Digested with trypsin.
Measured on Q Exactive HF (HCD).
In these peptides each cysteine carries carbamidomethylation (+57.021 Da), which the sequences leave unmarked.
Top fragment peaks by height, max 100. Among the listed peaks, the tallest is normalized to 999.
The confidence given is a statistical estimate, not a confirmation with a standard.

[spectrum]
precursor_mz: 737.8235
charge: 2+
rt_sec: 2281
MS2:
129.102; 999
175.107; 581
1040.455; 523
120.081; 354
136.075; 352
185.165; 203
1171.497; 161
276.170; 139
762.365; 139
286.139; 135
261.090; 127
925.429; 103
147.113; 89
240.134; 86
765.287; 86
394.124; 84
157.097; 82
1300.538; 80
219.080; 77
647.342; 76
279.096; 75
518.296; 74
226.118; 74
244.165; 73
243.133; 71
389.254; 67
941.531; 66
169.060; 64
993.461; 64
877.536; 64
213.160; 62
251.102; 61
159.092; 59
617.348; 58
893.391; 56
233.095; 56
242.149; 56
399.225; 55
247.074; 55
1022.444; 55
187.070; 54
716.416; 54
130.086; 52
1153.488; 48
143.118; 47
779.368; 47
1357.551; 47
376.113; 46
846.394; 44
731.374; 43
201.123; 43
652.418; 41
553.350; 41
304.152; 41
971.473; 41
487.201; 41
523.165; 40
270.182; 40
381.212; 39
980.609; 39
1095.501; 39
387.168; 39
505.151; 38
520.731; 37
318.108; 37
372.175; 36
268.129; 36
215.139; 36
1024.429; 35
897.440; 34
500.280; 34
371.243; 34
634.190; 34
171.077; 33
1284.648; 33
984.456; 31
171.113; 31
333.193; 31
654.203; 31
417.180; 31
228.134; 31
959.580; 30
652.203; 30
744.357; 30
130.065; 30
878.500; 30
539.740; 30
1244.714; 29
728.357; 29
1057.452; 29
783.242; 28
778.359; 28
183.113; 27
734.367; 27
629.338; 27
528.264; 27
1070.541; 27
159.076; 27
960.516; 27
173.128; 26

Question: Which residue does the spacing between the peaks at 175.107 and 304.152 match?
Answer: The gap comes to 129.045. The residue that fits is glutamate (E), residue mass 129.043.

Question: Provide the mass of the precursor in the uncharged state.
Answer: The value is 1473.632 Da, the product of (m/z − 1.00728) and 2.

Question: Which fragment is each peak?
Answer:
mz,ion
175.107,y2
304.152,y3
276.170,b2
389.254,b3
518.296,b4
647.342,b5
762.365,b6
925.429,b7
1040.455,b8
520.731,b8^2
1171.497,b9
1300.538,b10
1357.551,b11
157.097,y2-18
286.139,y3-18
417.180,y4-18
371.243,b3-18
500.280,b4-18
744.357,b6-18
1022.444,b8-18
1153.488,b9-18
734.367,a6
897.440,a7
159.076,EG-28 internal
169.060,EG-18 internal
187.070,EG internal
215.139,LE-28 internal
219.080,DM-28 internal
233.095,ME-28 internal
243.133,LE internal
247.074,DM internal
251.102,DY-28 internal
261.090,ME internal
279.096,DY internal
318.108,MEG internal
372.175,LEE internal
376.113,DME internal
394.124,DYD internal
487.201,LEED internal
523.165,EDYD internal
120.081,imm. F
136.075,imm. Y

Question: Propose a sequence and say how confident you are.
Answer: FKLEEDYDMEGV, almost certain, 99%